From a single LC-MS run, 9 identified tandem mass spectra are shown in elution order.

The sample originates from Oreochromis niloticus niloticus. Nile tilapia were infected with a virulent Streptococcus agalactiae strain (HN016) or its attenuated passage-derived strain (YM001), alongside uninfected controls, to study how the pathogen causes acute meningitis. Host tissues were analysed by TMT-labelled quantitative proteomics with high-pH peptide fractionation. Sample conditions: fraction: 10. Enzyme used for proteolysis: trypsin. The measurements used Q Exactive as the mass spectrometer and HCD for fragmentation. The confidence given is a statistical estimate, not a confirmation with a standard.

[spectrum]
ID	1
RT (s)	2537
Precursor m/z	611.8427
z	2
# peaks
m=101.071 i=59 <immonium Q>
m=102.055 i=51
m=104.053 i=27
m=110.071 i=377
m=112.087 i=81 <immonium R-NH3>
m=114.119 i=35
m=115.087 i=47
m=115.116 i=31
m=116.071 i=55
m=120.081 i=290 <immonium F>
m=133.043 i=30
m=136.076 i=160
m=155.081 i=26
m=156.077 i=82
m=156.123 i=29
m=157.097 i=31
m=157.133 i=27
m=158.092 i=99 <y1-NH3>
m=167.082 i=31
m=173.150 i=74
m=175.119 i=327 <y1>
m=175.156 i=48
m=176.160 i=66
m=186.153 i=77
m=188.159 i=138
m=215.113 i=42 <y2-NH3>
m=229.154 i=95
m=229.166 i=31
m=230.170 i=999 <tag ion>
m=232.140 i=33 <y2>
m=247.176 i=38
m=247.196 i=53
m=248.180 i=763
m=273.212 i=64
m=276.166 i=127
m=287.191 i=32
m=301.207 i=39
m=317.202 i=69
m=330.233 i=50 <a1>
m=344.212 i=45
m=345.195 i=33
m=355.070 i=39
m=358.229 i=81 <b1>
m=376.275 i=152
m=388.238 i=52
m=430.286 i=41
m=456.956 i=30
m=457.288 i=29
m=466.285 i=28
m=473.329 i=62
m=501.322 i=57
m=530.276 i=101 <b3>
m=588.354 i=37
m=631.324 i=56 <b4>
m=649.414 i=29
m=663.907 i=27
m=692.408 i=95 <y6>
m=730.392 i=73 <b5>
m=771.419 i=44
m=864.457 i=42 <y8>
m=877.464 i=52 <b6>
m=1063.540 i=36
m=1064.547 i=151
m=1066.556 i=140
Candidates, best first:
#1 (tmt)-QGDTVFIGR with an M+1 precursor - 99%
Theoretical neutral mass: 1220.6716 Da
Backbone bonds with an ion: 7 of 8
Species: Oreochromis niloticus
Precursor neutral mass: 1221.671 Da (M+1 peak)

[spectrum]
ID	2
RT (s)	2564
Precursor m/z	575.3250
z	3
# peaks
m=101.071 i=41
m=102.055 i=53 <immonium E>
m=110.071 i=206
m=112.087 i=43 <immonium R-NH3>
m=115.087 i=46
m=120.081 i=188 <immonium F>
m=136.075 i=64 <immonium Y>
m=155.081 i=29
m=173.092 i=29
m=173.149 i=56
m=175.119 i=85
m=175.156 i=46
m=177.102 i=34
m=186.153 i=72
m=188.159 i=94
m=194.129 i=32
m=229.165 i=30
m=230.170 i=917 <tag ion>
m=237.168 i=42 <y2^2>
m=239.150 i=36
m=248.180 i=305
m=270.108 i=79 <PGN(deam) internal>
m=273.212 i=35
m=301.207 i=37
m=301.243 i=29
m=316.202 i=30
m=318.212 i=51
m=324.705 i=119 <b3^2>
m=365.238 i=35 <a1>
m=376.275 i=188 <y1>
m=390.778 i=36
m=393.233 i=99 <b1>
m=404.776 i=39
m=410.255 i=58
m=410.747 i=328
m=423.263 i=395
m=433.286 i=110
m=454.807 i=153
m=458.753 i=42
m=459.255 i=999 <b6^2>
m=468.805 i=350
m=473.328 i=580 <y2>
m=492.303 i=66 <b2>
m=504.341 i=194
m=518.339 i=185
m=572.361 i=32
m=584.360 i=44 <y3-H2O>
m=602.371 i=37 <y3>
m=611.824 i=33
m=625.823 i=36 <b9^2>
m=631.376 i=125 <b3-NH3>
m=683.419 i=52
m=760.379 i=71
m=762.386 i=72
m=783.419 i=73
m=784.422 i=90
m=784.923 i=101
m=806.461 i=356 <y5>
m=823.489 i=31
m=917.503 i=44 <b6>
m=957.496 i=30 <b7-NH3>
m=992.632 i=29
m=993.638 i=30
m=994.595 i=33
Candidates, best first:
#1 (tmt)-YVRPGN(deam)GFEPK(tmt) with an M+1 precursor - 90%
Theoretical neutral mass: 1721.9507 Da
Backbone bonds with an ion: 7 of 10
Precursor neutral mass: 1722.953 Da (M+1 peak)

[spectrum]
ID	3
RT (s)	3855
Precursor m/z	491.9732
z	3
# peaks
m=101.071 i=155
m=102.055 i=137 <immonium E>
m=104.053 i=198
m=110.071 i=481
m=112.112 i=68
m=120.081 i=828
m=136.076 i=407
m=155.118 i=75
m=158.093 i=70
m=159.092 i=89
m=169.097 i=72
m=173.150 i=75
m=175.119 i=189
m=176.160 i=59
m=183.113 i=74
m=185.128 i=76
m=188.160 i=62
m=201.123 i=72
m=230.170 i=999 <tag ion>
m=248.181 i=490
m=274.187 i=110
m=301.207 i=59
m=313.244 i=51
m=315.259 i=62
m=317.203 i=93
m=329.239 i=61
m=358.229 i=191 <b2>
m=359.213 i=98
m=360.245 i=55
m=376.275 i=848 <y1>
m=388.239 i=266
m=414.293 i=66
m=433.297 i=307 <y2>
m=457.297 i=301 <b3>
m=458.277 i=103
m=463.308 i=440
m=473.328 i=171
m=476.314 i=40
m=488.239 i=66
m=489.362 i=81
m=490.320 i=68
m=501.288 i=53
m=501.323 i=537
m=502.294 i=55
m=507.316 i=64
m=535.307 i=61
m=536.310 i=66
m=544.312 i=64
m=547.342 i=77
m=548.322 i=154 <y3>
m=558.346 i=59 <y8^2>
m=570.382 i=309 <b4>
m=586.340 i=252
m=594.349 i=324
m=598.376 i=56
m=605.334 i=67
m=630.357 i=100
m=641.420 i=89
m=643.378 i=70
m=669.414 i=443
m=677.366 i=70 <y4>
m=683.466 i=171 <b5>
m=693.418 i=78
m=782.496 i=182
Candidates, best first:
#1 (tmt)-GAVLLLEDGK(tmt) with an M+1 precursor - 99%
Theoretical neutral mass: 1471.9016 Da
Backbone bonds with an ion: 8 of 9
Species: Oreochromis niloticus
Precursor neutral mass: 1472.898 Da (M+1 peak)

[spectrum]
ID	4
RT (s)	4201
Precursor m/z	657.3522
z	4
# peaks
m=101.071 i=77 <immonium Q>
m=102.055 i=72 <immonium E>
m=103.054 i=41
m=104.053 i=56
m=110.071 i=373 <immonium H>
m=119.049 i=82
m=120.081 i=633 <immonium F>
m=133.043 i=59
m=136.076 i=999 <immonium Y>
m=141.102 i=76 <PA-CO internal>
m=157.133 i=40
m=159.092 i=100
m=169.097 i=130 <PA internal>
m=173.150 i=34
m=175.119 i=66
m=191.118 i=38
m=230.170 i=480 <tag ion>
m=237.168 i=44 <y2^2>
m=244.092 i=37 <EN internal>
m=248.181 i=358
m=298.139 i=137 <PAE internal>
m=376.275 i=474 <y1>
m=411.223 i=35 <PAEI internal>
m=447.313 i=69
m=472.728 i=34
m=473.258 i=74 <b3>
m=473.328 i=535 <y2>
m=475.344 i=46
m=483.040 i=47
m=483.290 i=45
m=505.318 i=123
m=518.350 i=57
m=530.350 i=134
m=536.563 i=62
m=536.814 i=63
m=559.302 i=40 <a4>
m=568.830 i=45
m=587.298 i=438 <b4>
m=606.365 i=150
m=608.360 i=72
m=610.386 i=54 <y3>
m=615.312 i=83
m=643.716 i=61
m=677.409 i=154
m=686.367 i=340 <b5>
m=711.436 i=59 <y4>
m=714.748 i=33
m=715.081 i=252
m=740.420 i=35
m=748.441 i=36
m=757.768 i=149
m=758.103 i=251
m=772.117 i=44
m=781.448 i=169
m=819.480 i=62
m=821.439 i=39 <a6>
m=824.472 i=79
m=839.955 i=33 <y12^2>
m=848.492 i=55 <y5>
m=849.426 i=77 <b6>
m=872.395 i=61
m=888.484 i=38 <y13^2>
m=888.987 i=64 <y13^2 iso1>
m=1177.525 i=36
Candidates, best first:
#1 (tmt)-GGENVYPAEIEQFLHTHPK(tmt) with an M+2 precursor - 98%
Theoretical neutral mass: 2623.3800 Da
Backbone bonds with an ion: 10 of 18
Species: Oreochromis niloticus
Precursor neutral mass: 2625.380 Da (M+2 peak)

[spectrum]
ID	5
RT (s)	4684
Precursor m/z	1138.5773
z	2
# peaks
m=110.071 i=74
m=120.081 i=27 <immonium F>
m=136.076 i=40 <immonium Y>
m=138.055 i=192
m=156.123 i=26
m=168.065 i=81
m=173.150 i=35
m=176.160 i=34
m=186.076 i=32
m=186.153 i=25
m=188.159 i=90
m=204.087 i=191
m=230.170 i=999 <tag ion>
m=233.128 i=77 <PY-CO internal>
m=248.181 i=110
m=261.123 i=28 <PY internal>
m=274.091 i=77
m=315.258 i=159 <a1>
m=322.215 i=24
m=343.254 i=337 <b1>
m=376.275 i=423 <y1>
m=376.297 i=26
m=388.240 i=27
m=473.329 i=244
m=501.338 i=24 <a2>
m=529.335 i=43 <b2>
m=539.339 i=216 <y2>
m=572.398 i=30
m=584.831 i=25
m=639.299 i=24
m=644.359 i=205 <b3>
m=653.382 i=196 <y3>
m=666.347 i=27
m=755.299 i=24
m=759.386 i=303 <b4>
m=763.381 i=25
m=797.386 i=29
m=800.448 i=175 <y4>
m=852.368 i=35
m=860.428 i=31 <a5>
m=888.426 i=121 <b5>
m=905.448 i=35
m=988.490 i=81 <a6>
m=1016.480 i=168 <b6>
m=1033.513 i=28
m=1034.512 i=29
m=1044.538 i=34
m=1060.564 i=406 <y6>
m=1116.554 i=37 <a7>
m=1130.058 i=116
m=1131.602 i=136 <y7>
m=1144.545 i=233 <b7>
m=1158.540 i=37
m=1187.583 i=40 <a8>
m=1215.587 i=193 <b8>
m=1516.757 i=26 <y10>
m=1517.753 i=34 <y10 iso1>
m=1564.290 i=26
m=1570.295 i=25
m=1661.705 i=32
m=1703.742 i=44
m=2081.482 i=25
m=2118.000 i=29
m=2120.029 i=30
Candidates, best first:
#1 (tmt)-LWDDEQQAPYFNYK(tmt) with an M+1 precursor - 99%
Theoretical neutral mass: 2274.1363 Da
Backbone bonds with an ion: 12 of 13
Species: Oreochromis niloticus
Precursor neutral mass: 2275.140 Da (M+1 peak)

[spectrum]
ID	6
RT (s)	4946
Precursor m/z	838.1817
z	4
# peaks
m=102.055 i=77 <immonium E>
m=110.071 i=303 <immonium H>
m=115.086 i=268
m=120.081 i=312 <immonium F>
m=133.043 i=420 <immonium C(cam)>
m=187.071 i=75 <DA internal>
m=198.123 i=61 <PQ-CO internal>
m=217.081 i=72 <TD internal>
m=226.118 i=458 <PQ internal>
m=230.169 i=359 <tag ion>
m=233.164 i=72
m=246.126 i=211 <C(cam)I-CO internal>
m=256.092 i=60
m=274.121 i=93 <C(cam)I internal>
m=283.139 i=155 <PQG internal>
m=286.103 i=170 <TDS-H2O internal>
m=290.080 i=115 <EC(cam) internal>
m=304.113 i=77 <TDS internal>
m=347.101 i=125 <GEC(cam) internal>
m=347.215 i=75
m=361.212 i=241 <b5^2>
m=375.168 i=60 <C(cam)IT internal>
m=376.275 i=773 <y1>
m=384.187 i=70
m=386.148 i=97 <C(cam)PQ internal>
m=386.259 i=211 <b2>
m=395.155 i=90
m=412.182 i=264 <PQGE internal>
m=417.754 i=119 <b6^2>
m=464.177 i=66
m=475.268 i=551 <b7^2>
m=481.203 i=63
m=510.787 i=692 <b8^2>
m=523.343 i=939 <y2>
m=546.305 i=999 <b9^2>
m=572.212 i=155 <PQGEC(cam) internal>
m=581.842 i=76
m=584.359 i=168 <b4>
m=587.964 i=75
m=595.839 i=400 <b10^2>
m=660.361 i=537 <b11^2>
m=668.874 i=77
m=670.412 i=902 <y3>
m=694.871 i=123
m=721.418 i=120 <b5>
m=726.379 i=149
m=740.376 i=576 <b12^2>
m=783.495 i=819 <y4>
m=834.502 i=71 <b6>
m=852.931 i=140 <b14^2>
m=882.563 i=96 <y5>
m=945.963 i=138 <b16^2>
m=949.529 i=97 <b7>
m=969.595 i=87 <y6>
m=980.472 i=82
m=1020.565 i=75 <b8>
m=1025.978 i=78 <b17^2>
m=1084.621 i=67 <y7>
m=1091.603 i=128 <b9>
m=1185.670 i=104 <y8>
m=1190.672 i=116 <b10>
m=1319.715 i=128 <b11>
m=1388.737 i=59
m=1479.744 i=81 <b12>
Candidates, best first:
#1 (tmt)-GVPTHLDAAVEC(cam)PQGEC(cam)ITDSVLFFK(tmt) with an M+1 precursor - 99%
Theoretical neutral mass: 3347.6936 Da
Backbone bonds with an ion: 21 of 25
Species: Oreochromis niloticus
Precursor neutral mass: 3348.698 Da (M+1 peak)

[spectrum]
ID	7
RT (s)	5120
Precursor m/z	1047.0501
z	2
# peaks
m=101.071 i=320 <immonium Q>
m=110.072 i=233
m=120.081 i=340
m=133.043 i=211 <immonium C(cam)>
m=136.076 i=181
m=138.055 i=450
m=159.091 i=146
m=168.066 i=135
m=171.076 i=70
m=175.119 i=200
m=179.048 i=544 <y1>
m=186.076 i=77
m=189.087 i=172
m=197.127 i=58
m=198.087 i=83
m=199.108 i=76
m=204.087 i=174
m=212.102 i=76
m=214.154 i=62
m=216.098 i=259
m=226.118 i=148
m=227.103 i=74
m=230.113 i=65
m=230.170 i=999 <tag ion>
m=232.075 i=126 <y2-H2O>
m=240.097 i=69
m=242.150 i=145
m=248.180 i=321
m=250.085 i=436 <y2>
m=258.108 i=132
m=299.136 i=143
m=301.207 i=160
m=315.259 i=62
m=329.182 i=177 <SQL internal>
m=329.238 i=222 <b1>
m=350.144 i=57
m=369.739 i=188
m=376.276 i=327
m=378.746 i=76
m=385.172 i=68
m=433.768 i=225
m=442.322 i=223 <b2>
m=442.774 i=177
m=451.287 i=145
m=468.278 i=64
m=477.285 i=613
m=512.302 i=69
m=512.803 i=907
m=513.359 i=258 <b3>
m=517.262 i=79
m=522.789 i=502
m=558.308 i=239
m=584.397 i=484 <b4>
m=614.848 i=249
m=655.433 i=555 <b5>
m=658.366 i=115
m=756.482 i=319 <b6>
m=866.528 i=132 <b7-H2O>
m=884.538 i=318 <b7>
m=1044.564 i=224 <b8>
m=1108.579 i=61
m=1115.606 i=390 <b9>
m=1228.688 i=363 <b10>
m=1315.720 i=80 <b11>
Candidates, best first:
#1 (tmt)-VIAAATQC(cam)ALSTSQLVAC(cam) - 99%
Theoretical neutral mass: 2092.0860 Da
Backbone bonds with an ion: 13 of 17
Precursor neutral mass: 2092.086 Da
Peptide ends: one end was not made by the enzyme

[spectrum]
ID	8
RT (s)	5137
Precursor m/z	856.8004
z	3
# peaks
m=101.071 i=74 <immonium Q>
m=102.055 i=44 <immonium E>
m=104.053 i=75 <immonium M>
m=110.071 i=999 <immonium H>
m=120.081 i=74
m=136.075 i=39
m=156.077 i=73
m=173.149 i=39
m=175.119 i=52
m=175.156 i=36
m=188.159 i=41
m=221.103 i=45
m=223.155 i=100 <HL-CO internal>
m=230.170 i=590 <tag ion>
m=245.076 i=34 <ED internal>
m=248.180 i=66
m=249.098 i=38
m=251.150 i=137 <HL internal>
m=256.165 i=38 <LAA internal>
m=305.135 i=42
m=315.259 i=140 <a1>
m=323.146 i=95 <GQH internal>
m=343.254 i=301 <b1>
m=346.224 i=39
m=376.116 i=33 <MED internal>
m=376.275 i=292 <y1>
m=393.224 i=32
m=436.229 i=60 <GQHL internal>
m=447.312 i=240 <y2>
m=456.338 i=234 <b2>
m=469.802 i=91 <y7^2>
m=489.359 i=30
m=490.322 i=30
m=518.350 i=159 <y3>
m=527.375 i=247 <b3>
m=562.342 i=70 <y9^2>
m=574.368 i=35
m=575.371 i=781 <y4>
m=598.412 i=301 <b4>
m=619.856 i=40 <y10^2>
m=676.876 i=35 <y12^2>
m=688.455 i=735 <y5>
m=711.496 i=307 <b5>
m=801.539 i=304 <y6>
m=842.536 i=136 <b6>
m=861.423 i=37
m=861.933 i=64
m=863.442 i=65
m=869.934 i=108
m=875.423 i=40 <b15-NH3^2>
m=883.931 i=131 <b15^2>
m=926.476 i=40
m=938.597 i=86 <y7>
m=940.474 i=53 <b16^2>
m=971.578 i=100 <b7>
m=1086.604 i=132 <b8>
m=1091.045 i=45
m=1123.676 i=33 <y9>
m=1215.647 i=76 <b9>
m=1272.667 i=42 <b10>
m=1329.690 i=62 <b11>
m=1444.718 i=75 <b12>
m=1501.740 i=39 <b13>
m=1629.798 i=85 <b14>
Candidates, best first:
#1 (tmt)-LLAALMEDEGGN(deam)GQHLLGAAK(tmt) with an M+1 precursor - 90%
Theoretical neutral mass: 2566.3831 Da
Backbone bonds with an ion: 20 of 20
Species: Oreochromis niloticus
Precursor neutral mass: 2567.379 Da (M+1 peak)

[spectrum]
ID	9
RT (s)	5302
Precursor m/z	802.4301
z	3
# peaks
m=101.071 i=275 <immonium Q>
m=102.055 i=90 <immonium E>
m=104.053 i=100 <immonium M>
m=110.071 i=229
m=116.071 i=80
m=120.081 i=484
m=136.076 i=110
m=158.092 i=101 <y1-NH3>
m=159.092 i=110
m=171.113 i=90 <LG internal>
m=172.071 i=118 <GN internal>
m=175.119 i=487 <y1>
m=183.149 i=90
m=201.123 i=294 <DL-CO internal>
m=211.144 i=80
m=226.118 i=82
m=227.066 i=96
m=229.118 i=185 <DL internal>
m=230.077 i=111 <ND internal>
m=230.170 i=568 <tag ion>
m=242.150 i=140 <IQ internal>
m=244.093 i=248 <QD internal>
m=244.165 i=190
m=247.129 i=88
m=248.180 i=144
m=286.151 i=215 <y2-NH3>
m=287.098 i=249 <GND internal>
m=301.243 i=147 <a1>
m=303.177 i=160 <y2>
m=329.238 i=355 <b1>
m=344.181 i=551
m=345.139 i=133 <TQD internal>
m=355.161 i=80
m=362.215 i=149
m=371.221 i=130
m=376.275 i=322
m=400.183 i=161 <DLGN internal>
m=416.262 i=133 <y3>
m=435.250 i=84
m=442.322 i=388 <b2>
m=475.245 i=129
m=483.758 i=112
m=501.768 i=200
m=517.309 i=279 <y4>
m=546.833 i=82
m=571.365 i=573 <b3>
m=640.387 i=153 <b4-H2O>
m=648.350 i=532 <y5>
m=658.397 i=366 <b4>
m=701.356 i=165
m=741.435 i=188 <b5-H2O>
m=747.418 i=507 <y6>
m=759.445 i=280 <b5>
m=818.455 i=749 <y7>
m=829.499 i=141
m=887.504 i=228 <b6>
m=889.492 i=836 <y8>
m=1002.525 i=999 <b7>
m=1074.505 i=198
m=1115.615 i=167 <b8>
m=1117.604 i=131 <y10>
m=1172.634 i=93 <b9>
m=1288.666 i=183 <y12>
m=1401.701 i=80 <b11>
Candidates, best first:
#1 (tmt)-VIESTQDLGNDLAAVMTIQR with an M+2 precursor - 99%
Theoretical neutral mass: 2402.2678 Da
Backbone bonds with an ion: 19 of 19
Species: Oreochromis niloticus
Precursor neutral mass: 2404.268 Da (M+2 peak)